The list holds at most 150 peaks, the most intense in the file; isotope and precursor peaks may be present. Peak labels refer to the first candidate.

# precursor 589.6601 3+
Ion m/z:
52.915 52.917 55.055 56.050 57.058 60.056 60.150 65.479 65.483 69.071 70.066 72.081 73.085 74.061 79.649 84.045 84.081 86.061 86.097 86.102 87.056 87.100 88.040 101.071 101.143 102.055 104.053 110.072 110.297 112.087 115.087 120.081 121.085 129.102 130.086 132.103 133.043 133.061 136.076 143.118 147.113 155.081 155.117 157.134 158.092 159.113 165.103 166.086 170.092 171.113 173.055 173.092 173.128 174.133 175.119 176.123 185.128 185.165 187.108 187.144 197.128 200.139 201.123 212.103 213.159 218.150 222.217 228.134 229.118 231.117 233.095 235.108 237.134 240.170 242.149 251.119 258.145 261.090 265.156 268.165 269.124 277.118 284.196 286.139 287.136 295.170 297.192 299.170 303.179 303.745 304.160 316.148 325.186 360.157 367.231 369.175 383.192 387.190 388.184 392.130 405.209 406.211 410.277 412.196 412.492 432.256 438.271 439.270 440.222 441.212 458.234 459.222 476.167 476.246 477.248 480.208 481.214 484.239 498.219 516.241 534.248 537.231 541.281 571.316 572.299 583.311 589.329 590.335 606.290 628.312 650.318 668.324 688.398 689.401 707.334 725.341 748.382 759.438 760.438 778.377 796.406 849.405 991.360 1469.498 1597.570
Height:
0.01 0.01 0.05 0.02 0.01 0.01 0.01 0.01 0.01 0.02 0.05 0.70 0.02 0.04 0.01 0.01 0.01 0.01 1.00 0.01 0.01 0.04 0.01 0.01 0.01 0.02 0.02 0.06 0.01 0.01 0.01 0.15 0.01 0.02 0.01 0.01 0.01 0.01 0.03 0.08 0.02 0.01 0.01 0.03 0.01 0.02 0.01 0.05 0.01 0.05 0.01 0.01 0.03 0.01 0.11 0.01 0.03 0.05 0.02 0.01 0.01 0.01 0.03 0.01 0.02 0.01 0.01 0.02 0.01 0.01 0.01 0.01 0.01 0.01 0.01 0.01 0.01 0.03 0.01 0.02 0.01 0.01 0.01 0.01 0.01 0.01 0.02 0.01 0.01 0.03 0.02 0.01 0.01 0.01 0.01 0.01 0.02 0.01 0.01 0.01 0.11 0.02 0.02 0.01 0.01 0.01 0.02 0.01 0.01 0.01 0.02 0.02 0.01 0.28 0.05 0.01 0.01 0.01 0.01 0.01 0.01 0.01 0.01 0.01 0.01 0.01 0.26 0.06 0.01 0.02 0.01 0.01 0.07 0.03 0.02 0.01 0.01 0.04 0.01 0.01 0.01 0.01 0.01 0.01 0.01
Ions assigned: 175.12: y1 +R, 304.16: y2 +E, 405.21: y3 +T, 476.25: y4 +A, 295.17: y5++ +I, 688.40: y6 +V, 759.44: y7 +A, 171.11: b2 +LG, 268.17: b3 +P, 325.19: b4 +G, 438.27: b5 +I, 668.32: b7 +DD, 158.09: y1-NH3, 287.14: y2-NH3, 388.18: y3-NH3, 458.23: y4-H2O, 459.22: y4-NH3, 571.32: y5-H2O, 572.30: y5-NH3, 650.32: b7-H2O, 143.12: a2, 240.17: a3, 297.19: a4, 410.28: a5, 155.08: int(GP), 157.13: int(LA-CO), 173.09: int(AT), 185.13: int(LA), 185.17: int(VI-CO), 201.12: int(ID-CO), 212.10: int(GPG), 213.16: int(VI), 228.13: int(LGG), 229.12: int(ID), 242.15: int(GLA), 284.20: int(LAV), 286.14: int(GID), 299.17: int(GGLA), 383.19: int(PGID), 498.22: int(PGIDD), 70.07: P immonium, 72.08: V immonium, 74.06: T immonium, 84.05: E-H2O immonium, 86.10: L/I immonium, 88.04: D immonium, 102.06: E immonium, 112.09: R-NH3 immonium, 73.09: V immonium 13C, 87.10: L/I immonium 13C, 176.12: y1 13C, 406.21: y3 13C, 439.27: b5 13C, 477.25: y4 13C, 689.40: y6 13C, 760.44: y7 13C
Peptide: LGPGIDDLGGLAVIATER (confident)
PTMs: none
Mass error: +0.6 ppm
Matched intensity: 69%
Protein match: Protein translocase subunit SecA (secA, A0ABM9MYS3)
Protein positions: 525-542
Taxon: Fructobacillus tropaeoli
Stretches of unproven order: L1-G2, L8-L11

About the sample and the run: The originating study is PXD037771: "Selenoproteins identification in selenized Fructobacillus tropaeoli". Source species: Fructobacillus tropaeoli. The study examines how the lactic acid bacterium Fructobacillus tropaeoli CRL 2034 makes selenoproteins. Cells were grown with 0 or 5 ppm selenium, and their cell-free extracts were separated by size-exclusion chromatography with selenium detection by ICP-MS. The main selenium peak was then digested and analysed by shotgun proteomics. Experimental condition: strain: CRL 2034; material: cell-free extract; medium: MRSf; time: 24 h growth; extract: size-exclusion chromatography selenium peak fraction, trypsin digest. The protease here was trypsin. Instrument and fragmentation method: Q Exactive HF, HCD.